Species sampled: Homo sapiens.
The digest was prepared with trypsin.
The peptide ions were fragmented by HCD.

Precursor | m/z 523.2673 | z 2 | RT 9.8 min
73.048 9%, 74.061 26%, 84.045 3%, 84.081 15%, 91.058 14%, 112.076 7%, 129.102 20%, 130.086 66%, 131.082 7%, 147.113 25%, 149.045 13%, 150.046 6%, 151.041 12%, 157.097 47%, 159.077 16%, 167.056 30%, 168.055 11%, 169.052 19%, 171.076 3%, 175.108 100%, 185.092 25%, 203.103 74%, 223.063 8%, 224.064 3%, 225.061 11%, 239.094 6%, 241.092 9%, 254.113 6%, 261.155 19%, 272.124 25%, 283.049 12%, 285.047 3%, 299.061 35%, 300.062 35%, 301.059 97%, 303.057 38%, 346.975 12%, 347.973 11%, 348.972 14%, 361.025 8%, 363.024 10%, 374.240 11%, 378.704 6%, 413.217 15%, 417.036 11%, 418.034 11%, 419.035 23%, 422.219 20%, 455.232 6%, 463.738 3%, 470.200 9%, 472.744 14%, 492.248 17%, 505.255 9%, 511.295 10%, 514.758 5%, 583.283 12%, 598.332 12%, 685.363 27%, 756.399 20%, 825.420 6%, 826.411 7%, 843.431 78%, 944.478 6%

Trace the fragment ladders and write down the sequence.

Given a precursor m/z of 523.2673 and a charge of 2+, the neutral mass equals 1044.520 Da.

y-ion ladder, read starting at the C-terminus, from H2O plus a proton (19.018):
y1 147.113: +128.095 = K
y2 261.155: +114.042 = N
y3 374.240: +113.085 = L/I
y4 511.295: +137.055 = H
y5 598.332: +87.037 = S
y6 685.363: +87.031 = S
y7 756.399: +71.036 = A
y8 843.431: +87.032 = S
y9 944.478: +101.047 = T
The last y ion falls 101.05 short of MH+, which corresponds to T

The peptide in the match is TTSASSHLNK, at 1044.520 Da by calculation. The mass differences alone cannot distinguish L from I.

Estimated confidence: confident, 99%
Peak labels: a1 = 74.061; imm. K-NH3 = 84.081; y1-H2O = 129.102; y1-NH3 = 130.086; internal SA-CO = 131.082; y1 = 147.113; internal SA = 159.077; a2 = 175.108; b2-H2O = 185.092; b2 = 203.103; y2 = 261.155; b3-H2O = 272.124; y3 = 374.240; y7 2+ = 378.704; y8-H2O 2+ = 413.217; y8 2+ = 422.219; y9-H2O 2+ = 463.738; y9 2+ = 472.744; y4 = 511.295; p-NH3 2+ = 514.758; y5 = 598.332; y6 = 685.363; y7 = 756.399; y8-H2O = 825.420; y8-NH3 = 826.411; y8 = 843.431; y9 = 944.478